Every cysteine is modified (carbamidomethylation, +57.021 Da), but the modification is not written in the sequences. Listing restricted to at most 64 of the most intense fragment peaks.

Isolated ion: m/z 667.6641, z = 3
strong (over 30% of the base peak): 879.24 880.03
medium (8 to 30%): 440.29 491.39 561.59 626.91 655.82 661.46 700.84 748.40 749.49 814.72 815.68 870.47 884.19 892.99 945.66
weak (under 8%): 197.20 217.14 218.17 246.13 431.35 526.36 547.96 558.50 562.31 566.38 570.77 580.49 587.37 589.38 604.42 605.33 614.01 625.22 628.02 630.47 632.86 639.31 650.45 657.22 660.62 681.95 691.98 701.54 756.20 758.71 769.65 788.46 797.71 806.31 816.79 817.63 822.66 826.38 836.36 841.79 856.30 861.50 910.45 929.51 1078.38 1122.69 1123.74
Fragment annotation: 491.39: y5; 604.42: y6; 661.46: y7; 748.40: y8; 440.29: y9²⁺; 700.84: y15²⁺; 814.72: y17²⁺; 526.36: b10²⁺; 1122.69: b11; 861.50: y9-H2O; 655.82: y14-H2O²⁺; 217.14: a2; 879.24: y18²⁺ or y9
Candidates:
1) IMEIDAHIGAAMSGLTGDAK - confident
Formula: C84H141N23O29S2
Calculated mass: 1999.9707 Da
Precursor error: -0.1 ppm
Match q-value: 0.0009
Precursor neutral mass: 1999.970 Da

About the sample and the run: organism=Acanthamoeba castellanii. Experimental condition: strain: ATCC 30010; material: extracellular vesicles from culture supernatant; medium: PYG medium (proteose peptone yeast extract glucose); extract: exosome-like vesicle protein, trypsin digest, desalted. Peptides were produced with trypsin as the protease. Acquisition: CID on LTQ Orbitrap. MS2 resolution: low (0.5 m/z tolerance).